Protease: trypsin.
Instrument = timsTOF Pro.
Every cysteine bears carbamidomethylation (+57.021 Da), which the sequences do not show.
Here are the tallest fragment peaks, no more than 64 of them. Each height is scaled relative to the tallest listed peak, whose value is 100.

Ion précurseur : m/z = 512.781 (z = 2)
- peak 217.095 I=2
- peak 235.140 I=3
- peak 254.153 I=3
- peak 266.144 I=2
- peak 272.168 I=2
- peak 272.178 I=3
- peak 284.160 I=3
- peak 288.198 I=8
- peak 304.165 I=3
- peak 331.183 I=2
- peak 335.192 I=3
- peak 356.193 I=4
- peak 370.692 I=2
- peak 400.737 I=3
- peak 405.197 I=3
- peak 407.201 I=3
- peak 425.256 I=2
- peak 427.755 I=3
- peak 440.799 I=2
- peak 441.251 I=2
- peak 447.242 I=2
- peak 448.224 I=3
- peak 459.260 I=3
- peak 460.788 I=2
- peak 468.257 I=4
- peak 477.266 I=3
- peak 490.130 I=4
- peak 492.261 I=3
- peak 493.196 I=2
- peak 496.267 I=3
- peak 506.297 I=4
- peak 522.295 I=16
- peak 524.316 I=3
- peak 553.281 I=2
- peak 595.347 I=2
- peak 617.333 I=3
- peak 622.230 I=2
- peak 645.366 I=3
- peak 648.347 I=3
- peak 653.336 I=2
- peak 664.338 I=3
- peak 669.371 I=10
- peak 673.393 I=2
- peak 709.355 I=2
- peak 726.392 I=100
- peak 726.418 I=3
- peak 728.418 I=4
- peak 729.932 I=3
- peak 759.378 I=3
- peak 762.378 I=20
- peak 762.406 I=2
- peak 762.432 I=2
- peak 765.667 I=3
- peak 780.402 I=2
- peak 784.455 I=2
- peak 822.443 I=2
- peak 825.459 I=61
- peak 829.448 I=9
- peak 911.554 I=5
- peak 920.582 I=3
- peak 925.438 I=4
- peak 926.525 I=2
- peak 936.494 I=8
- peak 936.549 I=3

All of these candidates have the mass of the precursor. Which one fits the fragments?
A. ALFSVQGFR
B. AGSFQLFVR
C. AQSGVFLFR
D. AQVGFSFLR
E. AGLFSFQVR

(D)

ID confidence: confident
Peak assignments: 288.198: y2 | 522.295: y4 | 669.371: y5 | 335.192: y5^2 | 726.392: y6 | 825.459: y7 | 477.266: y8^2 | 356.193: b4 | 709.355: y6-17 | 936.494: y8-17 | 468.257: y8-18^2 | 304.165: internal VGF